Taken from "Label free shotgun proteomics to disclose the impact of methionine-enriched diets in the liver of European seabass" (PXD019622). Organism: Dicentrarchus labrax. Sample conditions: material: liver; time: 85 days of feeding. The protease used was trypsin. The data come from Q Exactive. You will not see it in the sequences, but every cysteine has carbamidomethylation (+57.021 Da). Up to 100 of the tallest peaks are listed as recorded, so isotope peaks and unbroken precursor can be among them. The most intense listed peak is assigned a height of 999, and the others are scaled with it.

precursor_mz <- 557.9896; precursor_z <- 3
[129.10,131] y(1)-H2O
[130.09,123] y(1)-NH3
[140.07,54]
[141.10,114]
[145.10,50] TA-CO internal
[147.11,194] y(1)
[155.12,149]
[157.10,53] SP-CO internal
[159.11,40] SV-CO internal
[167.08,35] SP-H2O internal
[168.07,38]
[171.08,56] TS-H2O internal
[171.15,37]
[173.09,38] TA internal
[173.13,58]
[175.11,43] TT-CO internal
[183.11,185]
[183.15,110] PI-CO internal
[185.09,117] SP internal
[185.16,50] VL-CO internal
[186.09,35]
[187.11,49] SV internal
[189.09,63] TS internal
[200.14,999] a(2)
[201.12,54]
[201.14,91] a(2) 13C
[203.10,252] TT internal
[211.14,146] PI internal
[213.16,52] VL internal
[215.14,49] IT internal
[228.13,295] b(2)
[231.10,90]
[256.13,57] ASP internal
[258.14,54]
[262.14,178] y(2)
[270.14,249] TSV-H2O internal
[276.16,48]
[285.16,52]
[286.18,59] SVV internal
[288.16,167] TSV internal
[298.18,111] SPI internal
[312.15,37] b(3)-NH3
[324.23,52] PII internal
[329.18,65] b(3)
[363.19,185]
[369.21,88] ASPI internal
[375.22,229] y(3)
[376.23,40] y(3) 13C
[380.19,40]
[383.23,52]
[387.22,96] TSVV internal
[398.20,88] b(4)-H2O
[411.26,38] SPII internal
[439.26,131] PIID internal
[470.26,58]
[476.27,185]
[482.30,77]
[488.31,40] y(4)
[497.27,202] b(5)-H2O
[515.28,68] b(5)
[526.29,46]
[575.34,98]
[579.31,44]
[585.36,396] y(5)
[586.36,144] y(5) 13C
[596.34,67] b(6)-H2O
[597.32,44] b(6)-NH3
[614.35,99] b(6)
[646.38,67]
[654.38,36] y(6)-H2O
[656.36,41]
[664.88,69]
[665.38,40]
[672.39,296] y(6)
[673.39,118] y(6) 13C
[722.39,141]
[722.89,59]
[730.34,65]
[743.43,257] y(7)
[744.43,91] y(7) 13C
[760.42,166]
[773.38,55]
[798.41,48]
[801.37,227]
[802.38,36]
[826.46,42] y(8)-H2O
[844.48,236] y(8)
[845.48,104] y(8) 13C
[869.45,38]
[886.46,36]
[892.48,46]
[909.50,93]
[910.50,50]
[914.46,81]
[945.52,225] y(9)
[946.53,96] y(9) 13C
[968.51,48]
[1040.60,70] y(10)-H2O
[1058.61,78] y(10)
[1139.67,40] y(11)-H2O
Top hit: NITSVVLTTASPIIDK
Probability correct: 0.99
Modified residues: none
Chemical formula: C74H130N18O25
Calculated monoisotopic mass: 1670.9455 Da
Explained intensity: 70%
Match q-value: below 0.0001
Neutral mass: 1670.947 Da
Residues the ladder does not order: N1-I2, S4-V5